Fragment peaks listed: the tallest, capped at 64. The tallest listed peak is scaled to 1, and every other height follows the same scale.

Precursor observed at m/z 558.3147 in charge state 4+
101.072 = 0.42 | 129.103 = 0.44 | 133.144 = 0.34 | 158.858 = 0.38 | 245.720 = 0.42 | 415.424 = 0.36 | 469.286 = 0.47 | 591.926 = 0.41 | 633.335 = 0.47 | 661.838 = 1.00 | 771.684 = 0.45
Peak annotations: 633.335 is y11²⁺, 661.838 is y12²⁺, 469.286 is b6, 129.103 is y1-H2O, 101.072 is imm(Q)
Possible sequences:
#1 LAGGVAVIQVGAATETEMKEKK	0.60

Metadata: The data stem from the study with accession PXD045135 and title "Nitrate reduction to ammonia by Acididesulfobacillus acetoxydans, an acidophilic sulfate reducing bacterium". Sample organism: Acididesulfobacillus acetoxydans. Sample details: strain: DSM 29876; material: cells; medium: anoxic basal medium with glycerol and yeast extract; time: mid-exponential phase; treatment: nitrate as electron acceptor (20 mM nitrate). The peptides result from digestion with trypsin. Fragment spectra were generated by HCD and measured on Orbitrap Exploris 480.